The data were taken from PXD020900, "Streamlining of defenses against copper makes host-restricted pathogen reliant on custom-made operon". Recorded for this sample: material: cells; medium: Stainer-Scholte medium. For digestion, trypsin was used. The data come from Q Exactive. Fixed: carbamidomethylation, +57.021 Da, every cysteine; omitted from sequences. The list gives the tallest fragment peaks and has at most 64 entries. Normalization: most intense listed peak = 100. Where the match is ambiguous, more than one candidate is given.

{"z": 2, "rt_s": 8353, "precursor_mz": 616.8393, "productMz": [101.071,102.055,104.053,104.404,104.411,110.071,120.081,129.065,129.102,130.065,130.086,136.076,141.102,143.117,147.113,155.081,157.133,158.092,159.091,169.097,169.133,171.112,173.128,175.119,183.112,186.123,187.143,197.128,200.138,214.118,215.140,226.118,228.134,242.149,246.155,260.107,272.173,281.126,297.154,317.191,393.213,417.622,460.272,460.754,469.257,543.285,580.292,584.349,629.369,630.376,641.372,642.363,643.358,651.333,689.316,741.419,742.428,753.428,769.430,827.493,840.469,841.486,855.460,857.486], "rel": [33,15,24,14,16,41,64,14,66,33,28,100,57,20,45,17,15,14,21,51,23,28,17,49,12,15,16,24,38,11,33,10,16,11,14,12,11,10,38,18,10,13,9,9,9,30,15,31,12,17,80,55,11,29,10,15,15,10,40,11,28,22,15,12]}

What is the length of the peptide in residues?
13 residues in total.

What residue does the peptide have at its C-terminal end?
Arginine (R).

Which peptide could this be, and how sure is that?
(-17.03)-QLAPAQGPAVAAR, 0.99

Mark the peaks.
y1 (175.119), y2 (246.155), y3 (317.191), y6 (584.349), y7 (641.372), y8 (769.430), y9 (840.469), y10^2 (469.257), b4 (393.213), y1-NH3 (158.092), y10-NH3^2 (460.754), a2 (197.128), int GPA (226.118), int AVA (242.149), int PAQ (297.154), Imm-Q (101.071)

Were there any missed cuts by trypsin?
Count: 0.